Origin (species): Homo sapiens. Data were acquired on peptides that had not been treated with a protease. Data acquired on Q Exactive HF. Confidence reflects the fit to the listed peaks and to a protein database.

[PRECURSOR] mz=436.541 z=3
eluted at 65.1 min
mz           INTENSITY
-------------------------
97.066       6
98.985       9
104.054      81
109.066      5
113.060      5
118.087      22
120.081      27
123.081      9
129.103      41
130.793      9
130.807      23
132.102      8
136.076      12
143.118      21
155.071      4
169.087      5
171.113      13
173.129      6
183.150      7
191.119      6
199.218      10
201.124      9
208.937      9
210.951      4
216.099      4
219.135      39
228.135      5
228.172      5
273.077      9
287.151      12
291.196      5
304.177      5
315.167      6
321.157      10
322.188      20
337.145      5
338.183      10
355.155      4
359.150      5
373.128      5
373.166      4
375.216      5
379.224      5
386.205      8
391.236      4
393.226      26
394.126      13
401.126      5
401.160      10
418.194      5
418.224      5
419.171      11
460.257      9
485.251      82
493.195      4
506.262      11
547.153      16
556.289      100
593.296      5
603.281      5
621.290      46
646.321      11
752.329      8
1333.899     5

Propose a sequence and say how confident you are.
KVYDDMAFRY
Posterior probability: 0.99

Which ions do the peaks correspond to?
y2+ 338.183, y3+ 485.251, y4+ 556.289, b2+ 228.172, b3+ 391.236, b4+ 506.262, b5+ 621.290, b6+ 752.329, y2-NH3+ 321.157, b5-H2O+ 603.281, a5+ 593.296, int. FR 304.177, int. AFR 375.216, int. YDD 394.126, int. VYDD 493.195, imm M 104.054, imm F 120.081, imm Y 136.076